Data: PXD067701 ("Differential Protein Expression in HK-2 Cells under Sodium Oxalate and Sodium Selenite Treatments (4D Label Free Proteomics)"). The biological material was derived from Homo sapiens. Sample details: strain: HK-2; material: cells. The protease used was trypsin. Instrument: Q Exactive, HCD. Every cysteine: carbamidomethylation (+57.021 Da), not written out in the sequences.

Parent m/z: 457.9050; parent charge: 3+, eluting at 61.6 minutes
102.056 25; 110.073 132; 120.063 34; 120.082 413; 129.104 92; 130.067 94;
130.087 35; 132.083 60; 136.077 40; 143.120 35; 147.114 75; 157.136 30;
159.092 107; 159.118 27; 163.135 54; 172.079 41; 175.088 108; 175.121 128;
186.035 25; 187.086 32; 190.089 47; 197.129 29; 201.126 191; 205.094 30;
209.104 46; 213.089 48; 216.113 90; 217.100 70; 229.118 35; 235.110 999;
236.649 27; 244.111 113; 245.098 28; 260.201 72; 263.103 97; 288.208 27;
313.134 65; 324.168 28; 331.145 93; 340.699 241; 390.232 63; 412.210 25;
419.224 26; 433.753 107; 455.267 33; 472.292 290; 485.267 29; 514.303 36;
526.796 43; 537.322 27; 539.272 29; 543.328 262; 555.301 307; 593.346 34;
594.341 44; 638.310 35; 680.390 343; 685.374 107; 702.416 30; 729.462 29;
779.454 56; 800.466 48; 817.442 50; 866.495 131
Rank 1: DFGWSVHAPSLR
Estimated probability: 99%
Formula: C63H90N18O17; Calculated mass: 1370.6731 Da; Explained intensity: 73%; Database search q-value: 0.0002; Organism: Homo sapiens; Order not fixed by the main ion series: D1-F2, P9-S10
Fragment assignments:
110.07 → imm(H)
120.08 → imm(F)
159.09 → imm(W)
175.12 → y1
201.13 → internal SL
209.10 → internal HA
216.11 → internal GW-CO
235.11 → a2
236.65 → y4^2+
244.11 → internal GW
245.10 → b2-H2O
263.10 → b2
288.21 → y2
313.13 → internal GWS-H2O
324.17 → internal SVH
331.15 → internal GWS
340.70 → y6^2+
390.23 → y7^2+
433.75 → y8^2+
455.27 → y4-NH3
472.29 → y4
526.80 → y9^2+
543.33 → y5
555.30 → y10^2+
680.39 → y6
779.45 → y7
866.50 → y8